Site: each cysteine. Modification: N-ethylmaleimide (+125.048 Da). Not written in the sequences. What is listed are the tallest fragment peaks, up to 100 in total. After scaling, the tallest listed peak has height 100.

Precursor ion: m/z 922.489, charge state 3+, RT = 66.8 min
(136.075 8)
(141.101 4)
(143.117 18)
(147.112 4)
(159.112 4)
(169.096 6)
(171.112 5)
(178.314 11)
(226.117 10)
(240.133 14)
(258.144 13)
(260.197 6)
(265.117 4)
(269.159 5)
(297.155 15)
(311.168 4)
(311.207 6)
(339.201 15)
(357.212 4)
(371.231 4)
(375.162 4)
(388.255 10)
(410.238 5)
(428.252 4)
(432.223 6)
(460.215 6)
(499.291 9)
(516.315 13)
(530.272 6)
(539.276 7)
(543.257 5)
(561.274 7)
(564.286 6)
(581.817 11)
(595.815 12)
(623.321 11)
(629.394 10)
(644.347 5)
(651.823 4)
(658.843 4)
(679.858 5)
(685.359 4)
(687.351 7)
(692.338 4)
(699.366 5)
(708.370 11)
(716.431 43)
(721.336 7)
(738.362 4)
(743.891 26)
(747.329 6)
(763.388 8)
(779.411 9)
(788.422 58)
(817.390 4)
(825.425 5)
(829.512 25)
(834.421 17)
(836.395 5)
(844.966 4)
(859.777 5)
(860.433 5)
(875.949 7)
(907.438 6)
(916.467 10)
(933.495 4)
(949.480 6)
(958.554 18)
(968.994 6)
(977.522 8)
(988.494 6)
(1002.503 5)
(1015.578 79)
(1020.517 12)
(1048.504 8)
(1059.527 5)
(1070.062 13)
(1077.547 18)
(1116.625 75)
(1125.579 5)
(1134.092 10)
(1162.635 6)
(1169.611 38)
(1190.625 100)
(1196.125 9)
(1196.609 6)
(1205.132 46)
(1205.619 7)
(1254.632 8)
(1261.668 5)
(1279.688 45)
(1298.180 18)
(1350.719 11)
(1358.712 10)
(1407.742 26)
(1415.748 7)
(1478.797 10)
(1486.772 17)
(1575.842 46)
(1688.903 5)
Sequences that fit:
  GISVAAQNAHQLPAGAYTGEISLQQLK - confident, 99%
Modifications: none
Bonds covered: 24 of 26
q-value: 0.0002
Precursor neutral mass: 2764.445 Da
Peak annotations: 136.075 is Y immonium, 141.101 is int PA-CO, 143.117 is a2, 147.112 is y1, 169.096 is int PA, 171.112 is b2, 226.117 is int PAG, 240.133 is b3-H2O, 258.144 is b3, 260.197 is y2, 265.117 is int YT, 297.155 is int PAGA, 339.201 is b4-H2O, 357.212 is b4, 371.231 is y3-NH3, 388.255 is y3, 410.238 is b5-H2O, 428.252 is b5, 499.291 is b6, 516.315 is y4, 530.272 is b11-H2O++, 539.276 is b11++, 595.815 is b12++, 629.394 is y5, 644.347 is b13++, 679.858 is b14++, 699.366 is b15-H2O++, 708.370 is b15++, 716.431 is y6, 743.891 is b16++, 779.411 is y15-H2O++, 788.422 is y15++, 825.425 is b17++, 829.512 is y7, 844.966 is y16++, 875.949 is b18++, 949.480 is b10, 958.554 is y8, 968.994 is b20++, 977.522 is y18++, 1015.578 is y9, 1059.527 is b11-H2O, 1070.062 is y20++, 1077.547 is b11, 1116.625 is y10, 1125.579 is b23++, 1134.092 is y21++, 1162.635 is a12, 1169.611 is y22++, 1190.625 is b12, 1196.125 is y23-H2O++, 1196.609 is y23-NH3++, 1205.132 is y23++, 1261.668 is y11-H2O, 1279.688 is y11, 1298.180 is y25++, 1350.719 is y12, 1358.712 is b14, 1407.742 is y13, 1415.748 is b15, 1478.797 is y14, 1486.772 is b16, 1575.842 is y15, 1688.903 is y16

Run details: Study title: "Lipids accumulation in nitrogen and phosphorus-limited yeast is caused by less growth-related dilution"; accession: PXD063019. Organisms in this study: Yarrowia lipolytica and Rhodotorula toruloides. Sample details: strain: IFO0880; material: cells; method: label-free data-dependent acquisition, Orbitrap Fusion Lumos. Protease for the digest: trypsin. Fragmentation type: HCD.